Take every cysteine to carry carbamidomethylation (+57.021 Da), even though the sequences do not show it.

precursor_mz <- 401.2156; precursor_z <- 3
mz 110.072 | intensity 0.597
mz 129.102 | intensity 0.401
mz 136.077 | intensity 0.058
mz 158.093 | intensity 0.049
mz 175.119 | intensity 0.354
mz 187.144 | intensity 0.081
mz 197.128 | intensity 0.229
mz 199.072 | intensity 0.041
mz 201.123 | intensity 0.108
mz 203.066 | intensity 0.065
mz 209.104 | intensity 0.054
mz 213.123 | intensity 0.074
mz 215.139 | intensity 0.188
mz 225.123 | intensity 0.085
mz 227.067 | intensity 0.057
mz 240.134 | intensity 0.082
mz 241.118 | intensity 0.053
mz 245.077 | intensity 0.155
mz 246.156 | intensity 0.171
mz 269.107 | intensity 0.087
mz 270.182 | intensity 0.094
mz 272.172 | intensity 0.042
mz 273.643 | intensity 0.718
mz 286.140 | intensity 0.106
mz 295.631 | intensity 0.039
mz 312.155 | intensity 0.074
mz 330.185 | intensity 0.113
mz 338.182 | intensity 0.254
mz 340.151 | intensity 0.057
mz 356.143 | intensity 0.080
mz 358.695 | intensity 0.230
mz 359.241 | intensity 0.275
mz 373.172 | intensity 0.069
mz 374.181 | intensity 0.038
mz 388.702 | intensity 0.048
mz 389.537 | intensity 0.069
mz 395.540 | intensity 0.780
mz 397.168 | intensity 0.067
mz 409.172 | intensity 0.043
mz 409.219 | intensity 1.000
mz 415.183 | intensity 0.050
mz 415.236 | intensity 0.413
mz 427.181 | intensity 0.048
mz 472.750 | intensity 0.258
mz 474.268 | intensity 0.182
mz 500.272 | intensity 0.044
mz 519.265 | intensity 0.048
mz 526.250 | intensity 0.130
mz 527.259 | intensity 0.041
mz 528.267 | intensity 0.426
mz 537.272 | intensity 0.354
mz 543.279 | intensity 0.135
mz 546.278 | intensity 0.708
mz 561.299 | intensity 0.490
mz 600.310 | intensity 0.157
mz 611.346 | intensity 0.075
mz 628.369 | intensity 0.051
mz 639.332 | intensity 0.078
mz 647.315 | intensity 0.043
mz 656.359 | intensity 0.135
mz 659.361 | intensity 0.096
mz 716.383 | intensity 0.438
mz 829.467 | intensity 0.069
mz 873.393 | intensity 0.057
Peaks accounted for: {"y1": 175.119, "y2": 338.182, "y3": 409.219, "y4": 546.278, "y4++": 273.643, "y5": 659.361, "y5++": 330.185, "y6": 716.383, "y6++": 358.695, "y7": 829.467, "y7++": 415.236, "y8++": 472.750, "y9++": 537.272, "b3": 373.172, "b5": 543.279, "b6": 656.359, "y1-NH3": 158.093, "y9-H2O++": 528.267, "b2-H2O": 240.134, "b2-NH3": 241.118, "b3-NH3": 356.143, "b5-NH3": 526.250, "b6-NH3": 639.332, "b7-NH3++": 388.702, "a6": 628.369, "prec-NH3+++": 395.540, "internal HA": 209.104, "internal ED-H2O": 227.067, "internal ED": 245.077, "internal DLG": 286.140, "internal EDLG": 415.183, "imm(H)": 110.072, "imm(Y)": 136.077}
Top candidate: KEDLGLHAYR
Certainty: very strong
PTMs: none | Chemical formula: C53H84N16O16 | Error: -0.1 ppm | Explained intensity: 70% | Neutral mass: 1200.625 Da

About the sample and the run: Sample: Homo sapiens. How were the ions fragmented? By HCD.